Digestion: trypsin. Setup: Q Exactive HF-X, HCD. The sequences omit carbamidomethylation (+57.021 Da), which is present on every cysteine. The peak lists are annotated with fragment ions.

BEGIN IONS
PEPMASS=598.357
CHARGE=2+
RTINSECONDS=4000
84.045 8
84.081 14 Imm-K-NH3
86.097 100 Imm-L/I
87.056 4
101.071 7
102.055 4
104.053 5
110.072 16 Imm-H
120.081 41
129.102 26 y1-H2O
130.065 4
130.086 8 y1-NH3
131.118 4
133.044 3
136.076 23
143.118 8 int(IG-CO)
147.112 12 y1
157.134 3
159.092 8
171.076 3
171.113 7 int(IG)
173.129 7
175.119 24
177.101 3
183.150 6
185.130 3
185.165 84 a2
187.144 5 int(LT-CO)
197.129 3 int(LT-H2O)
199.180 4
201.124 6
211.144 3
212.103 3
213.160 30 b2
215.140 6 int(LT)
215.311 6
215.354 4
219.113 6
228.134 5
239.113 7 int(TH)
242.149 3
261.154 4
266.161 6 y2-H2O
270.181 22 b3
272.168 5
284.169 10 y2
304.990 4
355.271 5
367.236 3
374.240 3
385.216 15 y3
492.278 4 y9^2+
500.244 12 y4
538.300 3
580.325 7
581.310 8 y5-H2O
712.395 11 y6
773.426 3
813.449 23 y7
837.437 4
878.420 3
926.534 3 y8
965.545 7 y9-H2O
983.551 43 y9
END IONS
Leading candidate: VIGLTLVDTHK
Estimated confidence: secure, 99%
Modified residues: none
Chemical formula: C54H94N14O16
Matched intensity: 67%
Backbone bonds with an ion: 8 of 10
Measured neutral mass: 1194.699 Da